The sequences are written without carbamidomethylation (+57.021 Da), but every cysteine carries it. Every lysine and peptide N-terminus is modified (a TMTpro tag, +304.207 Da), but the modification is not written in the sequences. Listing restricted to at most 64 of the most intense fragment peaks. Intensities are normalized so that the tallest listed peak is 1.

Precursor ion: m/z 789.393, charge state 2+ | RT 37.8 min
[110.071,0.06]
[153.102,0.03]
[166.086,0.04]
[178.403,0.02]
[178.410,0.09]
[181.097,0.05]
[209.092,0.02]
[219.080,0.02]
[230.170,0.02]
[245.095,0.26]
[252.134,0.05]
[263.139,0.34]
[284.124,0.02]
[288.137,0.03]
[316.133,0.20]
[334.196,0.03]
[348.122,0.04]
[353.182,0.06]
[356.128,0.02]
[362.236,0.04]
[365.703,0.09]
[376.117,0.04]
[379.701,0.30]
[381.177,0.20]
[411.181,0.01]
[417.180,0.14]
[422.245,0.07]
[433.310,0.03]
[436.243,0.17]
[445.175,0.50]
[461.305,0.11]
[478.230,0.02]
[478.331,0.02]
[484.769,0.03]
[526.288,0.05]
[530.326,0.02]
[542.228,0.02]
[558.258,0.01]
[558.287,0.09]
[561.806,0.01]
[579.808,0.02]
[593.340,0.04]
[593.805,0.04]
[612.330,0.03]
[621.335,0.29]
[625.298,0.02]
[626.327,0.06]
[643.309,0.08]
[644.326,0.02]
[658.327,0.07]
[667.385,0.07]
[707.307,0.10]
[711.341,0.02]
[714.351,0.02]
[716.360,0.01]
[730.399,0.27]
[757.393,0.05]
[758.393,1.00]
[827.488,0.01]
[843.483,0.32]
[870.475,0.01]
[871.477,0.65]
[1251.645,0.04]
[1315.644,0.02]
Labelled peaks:
| m/z | ion |
|---|---|
| 166.086 | y(1) +F |
| 263.139 | y(2) +P |
| 707.307 | y(6) |
| 362.236 | b(1) +G |
| 461.305 | b(2) +V |
| 621.335 | b(3) +C |
| 758.393 | b(4) +H |
| 871.477 | b(5) +I |
| 436.243 | b(5)(2+) |
| 484.769 | b(6)(2+) +P |
| 558.287 | b(7)(2+) +M(ox) |
| 593.805 | b(8)(2+) +A |
| 1315.644 | b(9) +E |
| 658.327 | b(9)(2+) |
| 643.309 | y(6)-64 |
| 1251.645 | b(9)-64 |
| 433.310 | a(2) |
| 593.340 | a(3) |
| 730.399 | a(4) |
| 843.483 | a(5) |
| 757.393 | precursor-64(2+) |
| 219.080 | internal M(ox)A |
| 245.095 | internal PM(ox) |
| 316.133 | internal PM(ox)A |
| 348.122 | internal M(ox)AE |
| 411.181 | internal CHI |
| 445.175 | internal PM(ox)AE |
| 542.228 | internal PM(ox)AEP |
| 110.071 | imm(H) |
Interpretation: GVCHIPM(ox)AEPF - 99%
Modifications: oxidation on M7 | From protein: S-methyl-5'-thioadenosine phosphorylase (MTAP, Q13126) | Location: 134-144 | Species: Homo sapiens | Neutral mass: 1576.771 Da | Order taken from the database: none

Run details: Derived from Homo sapiens. Sample details: strain: HCT116; material: cell lysate; extract: soluble fraction after 48-58 °C heat gradient; multiplexed treatments: water control, O-acetyl-ADP-ribose, ADP-ribose, nicotinamide, NAD, AMP (1 mM each). Cleaved with trypsin. For these measurements the instrument was Orbitrap Fusion Lumos and fragmentation was done by HCD.